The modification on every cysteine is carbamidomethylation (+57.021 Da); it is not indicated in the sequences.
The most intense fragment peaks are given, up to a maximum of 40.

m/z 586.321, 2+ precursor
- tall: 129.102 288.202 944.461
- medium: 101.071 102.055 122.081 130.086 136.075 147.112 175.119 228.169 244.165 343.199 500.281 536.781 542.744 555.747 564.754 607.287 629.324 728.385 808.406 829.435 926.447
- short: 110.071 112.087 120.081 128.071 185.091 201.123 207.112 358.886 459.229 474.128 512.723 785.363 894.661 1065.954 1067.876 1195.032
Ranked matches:
  VKDTVEPDLR, confident, 99%
Modified residues: none; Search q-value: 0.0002; Observed mass: 1170.627 Da; Order not shown by the fragments: P7-D8
Ion assignments: 102.055 -> immonium E, 112.087 -> immonium R-NH3, 175.119 -> y(1), 201.123 -> internal TV, 228.169 -> b(2), 288.202 -> y(2), 343.199 -> b(3), 500.281 -> y(4), 536.781 -> y(9)²⁺, 629.324 -> y(5), 728.385 -> y(6), 829.435 -> y(7), 926.447 -> y(8)-H2O, 944.461 -> y(8)

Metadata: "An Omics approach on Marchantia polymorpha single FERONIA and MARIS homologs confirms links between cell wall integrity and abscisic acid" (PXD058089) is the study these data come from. organism=Marchantia polymorpha. Sample details: run type: fraction series; material: thallus with rhizoids; pooled conditions: Tak-1, Tak-2, Mpfer-1, Mpmri-1; extract: strong cation exchange fractionation; fraction: SCX fraction 6. Peptides were produced with trypsin as the protease. Fragmentation by HCD; spectra measured on Q Exactive Plus.